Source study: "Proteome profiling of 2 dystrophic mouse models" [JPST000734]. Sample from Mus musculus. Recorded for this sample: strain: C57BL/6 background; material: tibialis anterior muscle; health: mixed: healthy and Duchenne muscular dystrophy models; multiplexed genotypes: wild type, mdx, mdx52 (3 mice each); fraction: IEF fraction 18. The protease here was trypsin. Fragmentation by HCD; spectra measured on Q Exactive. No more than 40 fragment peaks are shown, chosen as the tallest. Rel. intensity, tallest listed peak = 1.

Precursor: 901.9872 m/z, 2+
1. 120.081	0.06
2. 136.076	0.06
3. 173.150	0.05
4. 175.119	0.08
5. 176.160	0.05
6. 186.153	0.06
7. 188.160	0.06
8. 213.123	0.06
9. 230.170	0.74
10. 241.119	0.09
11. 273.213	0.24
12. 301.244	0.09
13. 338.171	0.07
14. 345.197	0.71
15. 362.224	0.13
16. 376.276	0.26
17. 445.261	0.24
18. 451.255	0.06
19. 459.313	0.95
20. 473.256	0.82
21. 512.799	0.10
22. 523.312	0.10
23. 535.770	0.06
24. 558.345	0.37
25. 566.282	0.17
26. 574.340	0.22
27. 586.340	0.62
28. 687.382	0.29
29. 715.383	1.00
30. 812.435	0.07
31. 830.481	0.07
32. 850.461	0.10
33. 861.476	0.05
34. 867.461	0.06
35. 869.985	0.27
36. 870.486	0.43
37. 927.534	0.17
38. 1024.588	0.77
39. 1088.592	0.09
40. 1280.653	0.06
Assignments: y1 = 376.276, y2 = 523.312, y7 = 1088.592, b1 = 345.197, b2 = 473.256, b3 = 586.340, b4 = 715.383, b5 = 812.435, b9 = 1280.653, y2-CH4SO = 459.313, y3-CH4SO = 574.340, y5-CH4SO = 830.481, y6-CH4SO = 927.534, y7-CH4SO = 1024.588, a2 = 445.261, a3 = 558.345, prec-CH4SO++ = 869.985, internal PE(+14.02)-CO = 213.123, internal PE(+14.02) = 241.119, internal PPE(+14.02) = 338.171, internal PPE(+14.02)I = 451.255, internal PPE(+14.02)ID = 566.282, intact tag = 230.170, prec-CH4SO++ 13C = 870.486
Possible sequences:
1. (+229.16)-DQLEPPE(+14.02)IDM(+15.99)K(+229.16)	0.65
2. (+229.16)-DQLEPPEID(+14.02)M(+15.99)K(+229.16)	0.20
3. something else	0.15
The fragments leave the site open.
From protein: Titin (Ttn, A2ASS6) | Species: Mus musculus